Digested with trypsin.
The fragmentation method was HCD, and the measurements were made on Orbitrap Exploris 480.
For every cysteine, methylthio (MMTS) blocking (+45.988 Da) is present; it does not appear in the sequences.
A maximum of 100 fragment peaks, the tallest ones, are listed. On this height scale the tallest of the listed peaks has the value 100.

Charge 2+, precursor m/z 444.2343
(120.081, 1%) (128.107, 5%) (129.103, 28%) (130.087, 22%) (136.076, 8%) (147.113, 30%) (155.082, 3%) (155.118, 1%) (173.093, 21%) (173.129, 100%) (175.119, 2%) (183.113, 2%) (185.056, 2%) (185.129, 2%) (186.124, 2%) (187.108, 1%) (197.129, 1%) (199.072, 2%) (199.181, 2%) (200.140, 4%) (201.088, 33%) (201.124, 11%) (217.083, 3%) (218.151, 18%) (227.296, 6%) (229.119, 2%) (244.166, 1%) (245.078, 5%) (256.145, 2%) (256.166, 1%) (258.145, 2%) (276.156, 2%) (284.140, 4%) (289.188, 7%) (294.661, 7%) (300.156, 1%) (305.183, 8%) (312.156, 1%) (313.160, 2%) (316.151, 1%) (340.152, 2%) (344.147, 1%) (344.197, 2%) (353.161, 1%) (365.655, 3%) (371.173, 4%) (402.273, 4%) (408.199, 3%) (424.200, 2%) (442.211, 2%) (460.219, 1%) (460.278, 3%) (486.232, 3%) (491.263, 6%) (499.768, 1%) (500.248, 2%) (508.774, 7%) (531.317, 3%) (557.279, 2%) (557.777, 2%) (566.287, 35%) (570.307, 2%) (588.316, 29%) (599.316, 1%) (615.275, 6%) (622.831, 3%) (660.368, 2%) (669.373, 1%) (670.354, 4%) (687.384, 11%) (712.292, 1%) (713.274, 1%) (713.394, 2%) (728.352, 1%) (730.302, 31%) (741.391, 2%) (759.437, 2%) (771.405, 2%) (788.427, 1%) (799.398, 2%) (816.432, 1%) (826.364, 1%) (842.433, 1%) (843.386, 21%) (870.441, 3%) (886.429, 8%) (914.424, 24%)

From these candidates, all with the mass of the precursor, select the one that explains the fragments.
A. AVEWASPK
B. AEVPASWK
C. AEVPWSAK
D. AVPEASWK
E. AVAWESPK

C, sequence AEVPWSAK. Series b and y, matched ions: 8 for A, 9 for B, 11 for C, 3 for D and 4 for E.

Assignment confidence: confident
Peak labels: 147.113 [y1]; 218.151 [y2]; 305.183 [y3]; 491.263 [y4]; 588.316 [y5]; 294.661 [y5++]; 687.384 [y6]; 344.197 [y6++]; 816.432 [y7]; 201.088 [b2]; 300.156 [b3]; 129.103 [y1-H2O]; 130.087 [y1-NH3]; 200.140 [y2-H2O]; 201.124 [y2-NH3]; 570.307 [y5-H2O]; 669.373 [y6-H2O]; 670.354 [y6-NH3]; 799.398 [y7-NH3]; 173.093 [a2]; 353.161 [int(PWS-H2O)]; 371.173 [int(PWS)]; 442.211 [int(PWSA)]